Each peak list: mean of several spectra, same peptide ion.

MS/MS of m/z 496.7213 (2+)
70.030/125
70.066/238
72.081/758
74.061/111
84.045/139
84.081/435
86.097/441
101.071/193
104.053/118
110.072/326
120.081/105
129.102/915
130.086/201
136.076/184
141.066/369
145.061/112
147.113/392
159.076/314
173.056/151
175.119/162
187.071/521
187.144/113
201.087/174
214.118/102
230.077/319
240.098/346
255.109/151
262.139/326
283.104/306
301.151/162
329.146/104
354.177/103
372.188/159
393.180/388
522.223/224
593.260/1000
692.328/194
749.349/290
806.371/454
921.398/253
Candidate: AN[Deamidated]GGVAEMDK - 99%
Modifications: deamidation on N2 | Formula: C39H65N11O17S | Theoretical neutral mass: 991.4281 Da
Peak annotations:
593.260	y5
129.102	y1-H2O
72.081	Imm-V
187.071	b2
806.371	y8
84.081	Imm-K-NH3
147.113	y1
393.180	y3
262.139	y2
230.077	int. N[Deamidated]GG
159.076	a2
283.104	b4-H2O
749.349	y7
921.398	y9
522.223	y4
130.086	y1-NH3
692.328	y6
201.087	int. AE
173.056	int. N[Deamidated]G
84.045	Imm-E-H2O
104.053	Imm-M
145.061	int. N[Deamidated]G-CO
329.146	int. N[Deamidated]GGV
214.118	int. GGV

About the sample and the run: Derived from Escherichia coli. Fragmented using HCD.